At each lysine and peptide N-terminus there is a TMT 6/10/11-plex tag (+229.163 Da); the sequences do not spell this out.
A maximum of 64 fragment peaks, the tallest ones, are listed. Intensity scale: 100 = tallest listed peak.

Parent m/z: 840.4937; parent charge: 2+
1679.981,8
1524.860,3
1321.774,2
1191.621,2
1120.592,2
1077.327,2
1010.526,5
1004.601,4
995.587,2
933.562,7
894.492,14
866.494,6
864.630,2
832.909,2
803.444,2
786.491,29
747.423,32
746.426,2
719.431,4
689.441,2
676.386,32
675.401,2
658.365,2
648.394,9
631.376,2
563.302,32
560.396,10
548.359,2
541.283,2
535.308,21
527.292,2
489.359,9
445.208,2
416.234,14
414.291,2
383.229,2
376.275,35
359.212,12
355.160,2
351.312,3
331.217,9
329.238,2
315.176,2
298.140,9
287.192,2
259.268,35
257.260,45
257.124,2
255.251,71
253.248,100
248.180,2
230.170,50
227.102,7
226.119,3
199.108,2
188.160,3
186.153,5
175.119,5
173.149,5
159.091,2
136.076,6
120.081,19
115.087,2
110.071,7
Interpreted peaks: 120.081 -> imm. F, 230.170 -> whole tag, 298.140 -> int. PEA, 331.217 -> a1, 359.212 -> b1, 376.275 -> y1, 416.234 -> b2, 445.208 -> int. AFPE, 489.359 -> y2, 535.308 -> a3, 560.396 -> y3, 563.302 -> b3, 648.394 -> a4, 676.386 -> b4, 689.441 -> y4, 719.431 -> a5, 747.423 -> b5, 786.491 -> y5, 866.494 -> a6, 894.492 -> b6, 933.562 -> y6, 1004.601 -> y7, 1120.592 -> b8, 1191.621 -> b9, 1321.774 -> y10, 1679.981 -> prec
Call: EGFLAFPEAIK
How sure: 99%
Elemental formula: C75[13C]8H128N14[15N]2O20
Error: +1.7 ppm
Intensity explained: 52%
Cleavages seen: 10 of 10
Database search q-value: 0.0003
Source protein: soluble epoxide hydrolase (KIW84_030575, A0A9D4XSR8)
Residues: 190-200
Species: Pisum sativum
Order not shown by the fragments: none

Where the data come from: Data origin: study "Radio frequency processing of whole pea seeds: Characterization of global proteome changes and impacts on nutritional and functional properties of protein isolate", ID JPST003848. Derived from Lathyrus oleraceus subsp. oleraceus. Sample conditions: material: seed protein isolate. Proteolysis: trypsin. Instrument | Q Exactive.